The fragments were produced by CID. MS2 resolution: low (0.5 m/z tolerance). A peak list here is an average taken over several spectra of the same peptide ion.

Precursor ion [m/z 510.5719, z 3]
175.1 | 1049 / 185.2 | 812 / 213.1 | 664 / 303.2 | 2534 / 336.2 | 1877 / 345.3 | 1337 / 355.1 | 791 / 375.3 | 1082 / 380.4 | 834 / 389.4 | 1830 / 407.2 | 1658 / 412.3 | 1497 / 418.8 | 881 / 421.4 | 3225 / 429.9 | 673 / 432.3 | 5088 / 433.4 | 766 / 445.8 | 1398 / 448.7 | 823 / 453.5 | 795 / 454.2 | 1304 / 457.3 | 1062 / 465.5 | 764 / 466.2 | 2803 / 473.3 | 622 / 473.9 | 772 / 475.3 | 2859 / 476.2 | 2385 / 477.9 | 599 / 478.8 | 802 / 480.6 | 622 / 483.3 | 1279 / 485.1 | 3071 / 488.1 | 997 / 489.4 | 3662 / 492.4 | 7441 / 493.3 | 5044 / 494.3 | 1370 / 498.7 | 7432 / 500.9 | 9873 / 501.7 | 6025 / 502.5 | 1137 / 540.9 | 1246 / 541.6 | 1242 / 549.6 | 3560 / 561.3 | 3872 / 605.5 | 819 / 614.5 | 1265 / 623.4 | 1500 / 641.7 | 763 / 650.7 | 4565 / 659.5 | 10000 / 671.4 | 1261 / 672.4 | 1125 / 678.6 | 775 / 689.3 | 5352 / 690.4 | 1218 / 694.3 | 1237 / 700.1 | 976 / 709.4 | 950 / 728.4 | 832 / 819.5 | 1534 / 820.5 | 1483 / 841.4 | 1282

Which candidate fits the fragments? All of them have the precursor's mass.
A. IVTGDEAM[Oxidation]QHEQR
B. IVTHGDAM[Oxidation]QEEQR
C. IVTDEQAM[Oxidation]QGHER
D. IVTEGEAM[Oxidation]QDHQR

B, IVTHGDAM[Oxidation]QEEQR.

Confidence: 0.99
Peak assignments: 175.1 is y1 | 303.2 is y2 | 432.3 is y3 | 561.3 is y4 | 689.3 is y5 | 345.3 is y5^2 | 418.8 is y6^2 | 454.2 is y7^2 | 659.5 is y11^2 | 213.1 is b2 | 623.4 is b6 | 694.3 is b7 | 841.4 is b8 | 421.4 is b8^2 | 485.1 is b9^2 | 549.6 is b10^2 | 614.5 is b11^2 | 678.6 is b12^2 | 412.3 is b8-18^2 | 185.2 is a2 | 433.4 is y3+i | 690.4 is y5+i